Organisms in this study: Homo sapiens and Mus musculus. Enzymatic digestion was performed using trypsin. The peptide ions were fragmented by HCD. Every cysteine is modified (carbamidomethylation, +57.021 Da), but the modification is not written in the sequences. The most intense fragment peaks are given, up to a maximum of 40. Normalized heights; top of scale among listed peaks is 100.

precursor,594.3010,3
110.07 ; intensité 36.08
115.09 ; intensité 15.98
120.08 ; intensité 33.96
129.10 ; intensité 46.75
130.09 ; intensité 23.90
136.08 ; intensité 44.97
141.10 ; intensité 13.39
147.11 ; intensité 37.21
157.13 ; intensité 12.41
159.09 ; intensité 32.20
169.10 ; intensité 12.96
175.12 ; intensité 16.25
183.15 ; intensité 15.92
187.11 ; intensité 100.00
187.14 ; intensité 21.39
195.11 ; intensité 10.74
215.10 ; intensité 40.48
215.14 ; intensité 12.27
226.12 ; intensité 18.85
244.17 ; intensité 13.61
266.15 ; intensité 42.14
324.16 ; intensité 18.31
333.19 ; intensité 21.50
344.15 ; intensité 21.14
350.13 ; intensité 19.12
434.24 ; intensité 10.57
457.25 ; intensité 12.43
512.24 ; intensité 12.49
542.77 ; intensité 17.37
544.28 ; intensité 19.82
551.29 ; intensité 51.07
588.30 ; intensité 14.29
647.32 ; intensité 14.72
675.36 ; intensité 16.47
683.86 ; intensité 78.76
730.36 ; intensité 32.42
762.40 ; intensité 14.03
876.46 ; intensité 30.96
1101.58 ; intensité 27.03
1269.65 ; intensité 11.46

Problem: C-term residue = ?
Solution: Residue: lysine (K).

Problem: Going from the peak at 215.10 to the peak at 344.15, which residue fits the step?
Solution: The two peaks differ by 129.05; this matches glutamate (E), residue mass 129.04.

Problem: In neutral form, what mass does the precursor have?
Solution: 1779.881 Da, the result of (m/z minus 1.00728) times 3.

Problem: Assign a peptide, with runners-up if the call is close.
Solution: DVEAPPAPQNSQLTWK (prob. 99%)

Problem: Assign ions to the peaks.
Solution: y1 147.11; y2 333.19; y3 434.24; y6 762.40; y7 876.46; y9 1101.58; y9(2+) 551.29; y11 1269.65; y12(2+) 683.86; b2 215.10; b3 344.15; b5 512.24; y1-18 129.10; y1-17 130.09; y9-17(2+) 542.77; y12-17(2+) 675.36; a2 187.11; p-18(3+) 588.30; int AP-28 141.10; int AP 169.10; int LT-28 187.14; int PP 195.11; int LT 215.14; int PQ 226.12; int APP 266.15; W immonium 159.09

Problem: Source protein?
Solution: Striatin-3 (Strn3, Q9ERG2, Mus musculus), residues 158 to 173.

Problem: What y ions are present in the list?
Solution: y1, y2, y3, y6, y7, y9, y11 and y12.